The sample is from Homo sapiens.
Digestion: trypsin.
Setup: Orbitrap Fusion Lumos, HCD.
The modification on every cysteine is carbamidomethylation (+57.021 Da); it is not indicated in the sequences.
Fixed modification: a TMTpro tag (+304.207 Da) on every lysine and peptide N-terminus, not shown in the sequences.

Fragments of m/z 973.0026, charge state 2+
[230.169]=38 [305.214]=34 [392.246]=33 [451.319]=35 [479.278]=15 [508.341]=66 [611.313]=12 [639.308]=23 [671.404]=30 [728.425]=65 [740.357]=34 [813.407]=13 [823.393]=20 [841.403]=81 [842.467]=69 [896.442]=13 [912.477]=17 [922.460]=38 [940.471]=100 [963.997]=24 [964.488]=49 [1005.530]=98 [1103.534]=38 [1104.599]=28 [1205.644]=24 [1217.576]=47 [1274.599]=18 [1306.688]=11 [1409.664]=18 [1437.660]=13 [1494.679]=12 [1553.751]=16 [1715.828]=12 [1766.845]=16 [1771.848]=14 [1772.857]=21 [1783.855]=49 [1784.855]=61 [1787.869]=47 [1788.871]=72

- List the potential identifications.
  - SSCTTVYNGYGK (0.99)

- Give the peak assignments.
  whole tag: 305.214
b1+: 392.246
y1+: 451.319
b2+: 479.278
y2+: 508.341
a3+: 611.313
b3+: 639.308
y3+: 671.404
y4+: 728.425
b4+: 740.357
a5+: 813.407
b5-H2O+: 823.393
b5+: 841.403
y5+: 842.467
a6+: 912.477
b6-H2O+: 922.460
b6+: 940.471
precursor-H2O++: 963.997
precursor-NH3++: 964.488
y6+: 1005.530
b7+: 1103.534
y7+: 1104.599
y8+: 1205.644
b8+: 1217.576
b9+: 1274.599
y9+: 1306.688
a10+: 1409.664
b10+: 1437.660
b11+: 1494.679
y11+: 1553.751